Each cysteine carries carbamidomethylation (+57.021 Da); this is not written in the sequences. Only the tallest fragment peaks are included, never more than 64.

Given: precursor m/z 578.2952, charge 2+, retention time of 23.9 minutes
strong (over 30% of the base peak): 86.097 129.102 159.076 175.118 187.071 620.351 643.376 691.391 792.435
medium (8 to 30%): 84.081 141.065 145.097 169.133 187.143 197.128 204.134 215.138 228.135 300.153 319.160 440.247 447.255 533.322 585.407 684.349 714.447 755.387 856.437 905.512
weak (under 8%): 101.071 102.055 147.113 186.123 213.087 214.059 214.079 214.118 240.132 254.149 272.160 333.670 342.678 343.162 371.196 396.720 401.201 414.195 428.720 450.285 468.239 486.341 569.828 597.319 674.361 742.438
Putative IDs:
1) GELTASM(ox)FKR 99%
Calculated monoisotopic mass: 1154.5754 Da; Precursor mass error: +0.4 ppm; Precursor neutral mass: 1154.576 Da; Order taken from the database: G1-E2, F8-K9
Assigned peaks: 84.081 (immonium K-NH3), 86.097 (immonium L/I), 102.055 (immonium E), 159.076 (a2), 175.118 (y1), 187.071 (b2), 187.143 (internal LT-CO), 197.128 (internal LT-H2O), 215.138 (internal LT), 272.160 (a3), 300.153 (b3), 333.670 (y5-H2O 2+), 342.678 (y5 2+), 396.720 (y7-CH4SO 2+), 401.201 (b4), 428.720 (y7 2+), 450.285 (y3), 533.322 (y4-CH4SO), 597.319 (y4), 620.351 (y5-CH4SO), 684.349 (y5), 691.391 (y6-CH4SO), 755.387 (y6), 792.435 (y7-CH4SO), 856.437 (y7)

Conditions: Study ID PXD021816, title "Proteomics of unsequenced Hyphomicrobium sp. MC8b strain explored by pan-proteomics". Source species: Hyphomicrobium sp. MC8b. Conditions of this sample: strain: MC8b; material: cells; medium: mineral minimal medium; time: exponential phase; genome: PRJEB40967. The protease here was trypsin. Instrument = Q Exactive HF.